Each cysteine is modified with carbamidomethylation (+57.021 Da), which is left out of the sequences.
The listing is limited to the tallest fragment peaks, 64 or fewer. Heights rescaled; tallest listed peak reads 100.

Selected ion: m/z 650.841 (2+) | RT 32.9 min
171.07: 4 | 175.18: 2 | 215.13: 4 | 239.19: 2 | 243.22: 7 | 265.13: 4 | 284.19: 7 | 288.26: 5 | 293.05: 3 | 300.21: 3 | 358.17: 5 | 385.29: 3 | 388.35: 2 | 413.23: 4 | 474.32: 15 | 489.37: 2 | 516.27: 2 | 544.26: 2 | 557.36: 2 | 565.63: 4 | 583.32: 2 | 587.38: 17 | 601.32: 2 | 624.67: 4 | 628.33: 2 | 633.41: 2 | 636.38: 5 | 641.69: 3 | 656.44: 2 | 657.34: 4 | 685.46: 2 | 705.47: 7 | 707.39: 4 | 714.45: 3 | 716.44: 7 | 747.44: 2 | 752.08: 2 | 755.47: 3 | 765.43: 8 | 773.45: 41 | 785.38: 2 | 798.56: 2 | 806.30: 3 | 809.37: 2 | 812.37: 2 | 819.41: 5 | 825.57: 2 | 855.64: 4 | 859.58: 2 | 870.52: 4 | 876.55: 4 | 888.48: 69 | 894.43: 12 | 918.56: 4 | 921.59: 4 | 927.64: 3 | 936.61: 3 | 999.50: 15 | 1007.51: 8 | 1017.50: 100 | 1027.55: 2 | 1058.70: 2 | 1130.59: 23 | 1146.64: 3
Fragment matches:
m/z 175.18: y1
m/z 288.26: y2
m/z 474.32: y4
m/z 587.38: y5
m/z 716.44: y6
m/z 773.45: y7
m/z 888.48: y8
m/z 1017.50: y9
m/z 1130.59: y10
m/z 171.07: b2
m/z 284.19: b3
m/z 413.23: b4
m/z 714.45: b7
m/z 755.47: y7-H2O
m/z 870.52: y8-H2O
m/z 999.50: y9-H2O
m/z 809.37: b8-H2O
m/z 385.29: a4
Sequence: GLIEDGELGEIR
Match confidence: high, 99%
Alternatives: nothing close
PTMs: none
Formula: C55H93N15O21
Monoisotopic mass: 1299.6670 Da
Intensity explained: 67%
Observed mass: 1299.667 Da
Stretches of unproven order: G1-L2, G9-E10

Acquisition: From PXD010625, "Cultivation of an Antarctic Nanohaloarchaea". Sample details: run type: fraction series; organism: Candidatus Nanohaloarchaeum antarcticus with Halorubrum lacusprofundi (enrichment co-culture); material: cells (whole cell protein extract); extract: SDS-PAGE gel slice, in-gel trypsin digest; fraction: gel slice below 52 kDa. Cleaved with trypsin. Instrument: Orbitrap Fusion Lumos. The fragment scans are low resolution (about ±0.5 m/z).